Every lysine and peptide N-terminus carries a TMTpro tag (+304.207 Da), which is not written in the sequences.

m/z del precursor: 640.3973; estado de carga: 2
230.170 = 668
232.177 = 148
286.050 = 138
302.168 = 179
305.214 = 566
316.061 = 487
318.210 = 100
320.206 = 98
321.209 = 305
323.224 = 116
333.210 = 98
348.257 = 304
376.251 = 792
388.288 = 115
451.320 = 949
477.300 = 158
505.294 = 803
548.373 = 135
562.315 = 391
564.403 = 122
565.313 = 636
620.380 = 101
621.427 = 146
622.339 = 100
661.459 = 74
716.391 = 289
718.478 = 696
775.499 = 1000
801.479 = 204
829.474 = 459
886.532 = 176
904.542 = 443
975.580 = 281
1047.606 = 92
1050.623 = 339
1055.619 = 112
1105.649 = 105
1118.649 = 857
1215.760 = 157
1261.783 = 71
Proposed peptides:
1. AEGPGLK - 0.99
Modified residues: only the fixed ones; Mass error: +0.6 ppm; Matched intensity: 58%; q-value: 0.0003; Species: Mus musculus; Measured neutral mass: 1278.780 Da
Ions assigned:
305.214 → cleaved tag
348.257 → a1
376.251 → b1
451.320 → y1
477.300 → a2
505.294 → b2
562.315 → b3
564.403 → y2
621.427 → y3
716.391 → b5
718.478 → y4
775.499 → y5
801.479 → a6
829.474 → b6
886.532 → y6-18
904.542 → y6

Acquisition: The specimen is from Mus musculus. Experimental condition: strain: C57BL/6J; genotype: wild type; mixed in run: ages 6, 15, 24 and 30 months. Proteins were digested with trypsin. The instrument was Orbitrap Fusion Lumos.